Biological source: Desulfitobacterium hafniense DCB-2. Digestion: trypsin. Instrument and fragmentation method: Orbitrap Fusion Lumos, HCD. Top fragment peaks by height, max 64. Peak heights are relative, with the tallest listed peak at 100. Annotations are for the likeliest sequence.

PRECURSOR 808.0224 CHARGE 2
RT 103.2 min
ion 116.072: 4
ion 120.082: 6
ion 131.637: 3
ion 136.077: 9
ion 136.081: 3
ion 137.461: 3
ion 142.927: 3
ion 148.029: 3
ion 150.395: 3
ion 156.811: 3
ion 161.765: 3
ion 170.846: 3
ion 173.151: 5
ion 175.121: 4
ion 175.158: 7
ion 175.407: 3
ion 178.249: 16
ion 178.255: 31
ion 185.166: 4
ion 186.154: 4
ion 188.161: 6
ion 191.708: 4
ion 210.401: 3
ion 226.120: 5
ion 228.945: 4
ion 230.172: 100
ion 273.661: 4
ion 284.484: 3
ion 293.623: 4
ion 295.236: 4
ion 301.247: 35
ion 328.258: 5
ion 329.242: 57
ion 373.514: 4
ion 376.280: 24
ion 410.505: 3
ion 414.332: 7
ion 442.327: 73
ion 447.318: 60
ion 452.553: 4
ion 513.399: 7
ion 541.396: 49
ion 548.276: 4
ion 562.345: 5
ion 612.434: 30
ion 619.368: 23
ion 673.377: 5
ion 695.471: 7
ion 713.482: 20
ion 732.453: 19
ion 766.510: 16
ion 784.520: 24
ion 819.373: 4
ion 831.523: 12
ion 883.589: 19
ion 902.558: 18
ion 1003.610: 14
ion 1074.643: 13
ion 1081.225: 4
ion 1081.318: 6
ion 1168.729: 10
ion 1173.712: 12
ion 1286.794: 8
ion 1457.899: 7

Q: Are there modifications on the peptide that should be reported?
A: Yes, modified as follows: a TMT 6/10/11-plex tag on the N-terminus and a TMT 6/10/11-plex tag on K12.

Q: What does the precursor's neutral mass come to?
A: 1614.030 Da, the result of (m/z minus 1.00728) times 2.

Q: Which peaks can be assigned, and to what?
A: y1 +K(+229.16) at 376.280, y2 +A at 447.318, y3 +D at 562.345, y4 +G at 619.368, y5 +L at 732.453, y6 +V at 831.523, y7 +A at 902.558, y8 +T at 1003.610, y9 +A at 1074.643, y10 +V at 1173.712, y11 +L at 1286.794, b1 +(+229.16)-V at 329.242, b2 +L at 442.327, b3 +V at 541.396, b4 +A at 612.434, b5 +T at 713.482, b6 +A at 784.520, b7 +V at 883.589, b10 +LGD at 1168.729, b5-H2O at 695.471, b6-H2O at 766.510, a1 at 301.247, a2 at 414.332, a3 at 513.399, cleaved tag at 230.172

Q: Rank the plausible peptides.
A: (+229.16)-VLVATAVLGDAK(+229.16)
ID confidence: confident

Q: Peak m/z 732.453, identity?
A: The peak at m/z 732.453 is assigned to y5, which represents the last 5 residues (LGDAK), charge 1+.

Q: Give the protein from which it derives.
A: Nickel import system ATP-binding protein NikD (Dhaf_1274, B8G213), residues 151 to 162.

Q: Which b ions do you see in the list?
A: b1, b2, b3, b4, b5, b6, b7 and b10.